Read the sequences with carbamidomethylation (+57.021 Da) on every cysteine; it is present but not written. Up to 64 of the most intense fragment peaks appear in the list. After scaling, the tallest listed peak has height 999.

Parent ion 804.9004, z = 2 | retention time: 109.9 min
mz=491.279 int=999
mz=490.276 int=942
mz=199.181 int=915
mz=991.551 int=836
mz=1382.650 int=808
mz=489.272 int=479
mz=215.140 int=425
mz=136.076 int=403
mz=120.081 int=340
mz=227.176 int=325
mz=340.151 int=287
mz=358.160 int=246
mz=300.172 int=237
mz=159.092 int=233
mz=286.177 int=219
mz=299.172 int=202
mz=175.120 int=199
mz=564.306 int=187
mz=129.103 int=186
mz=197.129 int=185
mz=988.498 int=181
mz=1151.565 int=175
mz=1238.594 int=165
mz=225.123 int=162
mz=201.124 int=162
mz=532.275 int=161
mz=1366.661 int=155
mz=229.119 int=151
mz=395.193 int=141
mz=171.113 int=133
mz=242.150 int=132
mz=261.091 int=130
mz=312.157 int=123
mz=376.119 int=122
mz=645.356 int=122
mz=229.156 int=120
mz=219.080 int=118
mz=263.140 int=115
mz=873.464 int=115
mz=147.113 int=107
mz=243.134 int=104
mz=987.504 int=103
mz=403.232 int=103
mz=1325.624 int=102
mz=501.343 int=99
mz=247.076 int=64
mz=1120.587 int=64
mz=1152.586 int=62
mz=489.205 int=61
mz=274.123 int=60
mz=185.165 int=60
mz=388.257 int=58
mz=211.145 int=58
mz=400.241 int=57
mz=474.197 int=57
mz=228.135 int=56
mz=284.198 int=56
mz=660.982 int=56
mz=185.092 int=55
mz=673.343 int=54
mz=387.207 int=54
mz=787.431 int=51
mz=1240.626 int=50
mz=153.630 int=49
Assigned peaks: 991.551: y9, 215.140: a2, 136.076: immonium Y, 340.151: b3-H2O, 358.160: b3, 129.103: y1-H2O, 225.123: b2-H2O, 201.124: y2-NH3, 1366.661: y12, 242.150: int(GLA), 376.119: int(DME), 147.113: y1, 243.134: b2, 501.343: y5, 1120.587: y10, 489.205: b4, 388.257: y4, 284.198: int(LGL)
Peptide candidates:
  EIDMEPYTELGLAK, probability 99%
Formula: C71H113N15O25S
Precursor error: +6.8 ppm
Matched intensity: 28%
Organism: Nematostella vectensis
Neutral mass: 1607.786 Da
Residues whose order the peaks leave open: E1-I2, P6-E9, G11-A13

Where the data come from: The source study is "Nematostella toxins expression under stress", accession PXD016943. This sample is of Nematostella vectensis origin. Conditions of this sample: material: whole polyps (3 females pooled); strain: North Carolina population; treatment: control (20 °C, normal conditions). Protein cleavage by trypsin. Instrument: Q Exactive, HCD.